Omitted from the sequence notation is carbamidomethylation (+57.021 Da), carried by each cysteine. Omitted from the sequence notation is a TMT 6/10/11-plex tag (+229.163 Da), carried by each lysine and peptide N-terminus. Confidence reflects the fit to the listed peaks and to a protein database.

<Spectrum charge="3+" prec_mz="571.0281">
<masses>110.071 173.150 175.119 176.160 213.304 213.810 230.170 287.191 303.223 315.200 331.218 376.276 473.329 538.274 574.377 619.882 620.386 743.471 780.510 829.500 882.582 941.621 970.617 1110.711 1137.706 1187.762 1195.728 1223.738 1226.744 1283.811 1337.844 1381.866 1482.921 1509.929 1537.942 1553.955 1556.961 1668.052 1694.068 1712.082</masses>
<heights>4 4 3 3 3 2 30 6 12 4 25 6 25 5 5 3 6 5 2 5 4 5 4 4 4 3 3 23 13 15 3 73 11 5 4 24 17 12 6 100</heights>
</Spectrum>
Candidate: TPPKSPATPK
P(correct): 99%
Chemical formula: C70[13C]12H138N15[15N]3O20
Mass error: -1.4 ppm
Bond coverage: 6 of 9
Order not shown by the fragments: P3-K4, S5-A7
Identified fragments: y1 = 376.276, y2 = 473.329, y3 = 574.377, y6 = 829.500, y8 = 1283.811, b1 = 331.218, b4 = 882.582, b7 = 1137.706, b8^2 = 619.882, a1 = 303.223, whole tag = 230.170

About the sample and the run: The material is from Homo sapiens. Experimental condition: material: esophageal biopsy; multiplexed: Barrett's esophagus, paired adjacent normal and non-Barrett's control biopsies. The proteins had been digested by trypsin. These spectra were measured on Q Exactive HF-X. Note that fragments of known charge are reported as if singly charged.